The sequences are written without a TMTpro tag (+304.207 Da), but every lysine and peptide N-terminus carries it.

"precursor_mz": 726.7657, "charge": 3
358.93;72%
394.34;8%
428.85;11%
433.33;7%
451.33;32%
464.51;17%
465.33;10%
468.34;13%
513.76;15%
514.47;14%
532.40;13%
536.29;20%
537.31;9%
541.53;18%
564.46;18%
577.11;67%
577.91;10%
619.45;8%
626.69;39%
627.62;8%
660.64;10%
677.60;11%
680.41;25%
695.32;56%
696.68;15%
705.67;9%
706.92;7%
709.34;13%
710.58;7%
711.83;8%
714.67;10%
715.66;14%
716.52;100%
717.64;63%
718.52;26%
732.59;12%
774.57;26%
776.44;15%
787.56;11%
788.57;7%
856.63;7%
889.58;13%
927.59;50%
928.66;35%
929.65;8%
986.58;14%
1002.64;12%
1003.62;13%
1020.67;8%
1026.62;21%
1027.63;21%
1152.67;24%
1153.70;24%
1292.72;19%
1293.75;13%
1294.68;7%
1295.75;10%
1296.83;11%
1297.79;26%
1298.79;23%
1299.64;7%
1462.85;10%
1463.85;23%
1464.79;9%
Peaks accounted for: 358.93 (y4^2+), 394.34 (y5^2+), 451.33 (y1), 532.40 (b3), 541.53 (b10^2+), 577.11 (b11^2+), 619.45 (y3), 626.69 (y11^2+), 696.68 (b14^2+), 716.52 (y4), 787.56 (y5), 788.57 (y5 isotope), 856.63 (b7), 927.59 (b8), 928.66 (b8 isotope), 1026.62 (y8), 1152.67 (b11), 1462.85 (b15)
Leading candidate: AGVPGVAAPGAPAAAPPAK
Probability correct: 0.99
Other candidates: none close
Mods: only the fixed ones
Molecular formula: C87[13C]14H166N22[15N]4O26
Theoretical neutral mass: 2177.2818 Da
Mass error: -3.0 ppm
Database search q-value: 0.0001
Organism: Homo sapiens
Order not shown by the fragments: A1-V3, P4-A7, P9-G10, P12-A14, P17-A18

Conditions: organism=Homo sapiens. The sample: strain: HEK293T; material: cultured cells; extract: AHA-labelled newly synthesized proteins, streptavidin enrichment. Digestion: trypsin. Mass spectrometer: Orbitrap Fusion Lumos. Fragmentation method: CID. Expect fragment mass errors of up to 0.5 m/z.